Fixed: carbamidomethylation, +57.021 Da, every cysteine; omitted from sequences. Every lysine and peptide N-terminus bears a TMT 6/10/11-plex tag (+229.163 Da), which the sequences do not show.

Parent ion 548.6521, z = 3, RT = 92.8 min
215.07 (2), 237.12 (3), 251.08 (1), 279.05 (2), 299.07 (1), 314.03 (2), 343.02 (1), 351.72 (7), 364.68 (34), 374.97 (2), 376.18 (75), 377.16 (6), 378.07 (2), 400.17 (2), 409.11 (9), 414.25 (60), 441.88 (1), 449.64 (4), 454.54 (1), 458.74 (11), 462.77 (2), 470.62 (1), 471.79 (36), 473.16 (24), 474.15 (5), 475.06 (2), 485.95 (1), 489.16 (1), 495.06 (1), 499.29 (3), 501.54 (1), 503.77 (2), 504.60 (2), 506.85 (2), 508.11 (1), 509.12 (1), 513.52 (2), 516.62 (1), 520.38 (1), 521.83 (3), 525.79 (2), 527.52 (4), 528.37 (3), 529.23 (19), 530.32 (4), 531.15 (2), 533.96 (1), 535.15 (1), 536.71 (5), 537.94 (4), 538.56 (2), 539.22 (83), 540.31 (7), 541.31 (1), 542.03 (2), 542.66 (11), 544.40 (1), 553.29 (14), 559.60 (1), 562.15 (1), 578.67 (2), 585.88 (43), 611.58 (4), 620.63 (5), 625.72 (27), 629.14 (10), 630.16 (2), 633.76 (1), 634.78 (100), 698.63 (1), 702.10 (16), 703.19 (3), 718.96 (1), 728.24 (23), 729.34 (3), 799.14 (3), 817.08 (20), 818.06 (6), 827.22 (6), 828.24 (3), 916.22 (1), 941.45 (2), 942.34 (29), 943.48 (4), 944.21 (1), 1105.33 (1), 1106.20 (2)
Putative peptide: ISAQVVDYYK (99%)
Formula: C71[13C]8H124N14[15N]2O21 | Theoretical neutral mass: 1642.9336 Da | Share of listed intensity explained: 78% | Backbone bonds with an ion: 6 of 9 | From protein: Tyrosine-protein phosphatase non-receptor type 23 (Ptpn23, Q6PB44) | Location: 206-215 | Organism: Mus musculus | Order not shown by the fragments: I1-Q4
Interpreted peaks: 376.18 -> y1, 539.22 -> y2, 702.10 -> y3, 351.72 -> y3 2+, 817.08 -> y4, 409.11 -> y4 2+, 458.74 -> y5 2+, 629.14 -> b4, 728.24 -> b5, 364.68 -> b5 2+, 827.22 -> b6, 414.25 -> b6 2+, 942.34 -> b7, 471.79 -> b7 2+, 553.29 -> b8 2+, 634.78 -> b9 2+, 799.14 -> y4-H2O, 462.77 -> b7-H2O 2+, 625.72 -> b9-H2O 2+, 473.16 -> a3, 542.66 -> precursor-H2O 3+, 377.16 -> y1 isotope, 540.31 -> y2 isotope, 630.16 -> b4 isotope, 703.19 -> y3 isotope, 729.34 -> b5 isotope, 818.06 -> y4 isotope, 828.24 -> b6 isotope, 943.48 -> b7 isotope

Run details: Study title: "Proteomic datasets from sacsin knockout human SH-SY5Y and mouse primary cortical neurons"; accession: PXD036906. The sample comes from Mus musculus. Proteins were digested with trypsin. Frag. method: CID. The fragment scans are low resolution (about ±0.5 m/z).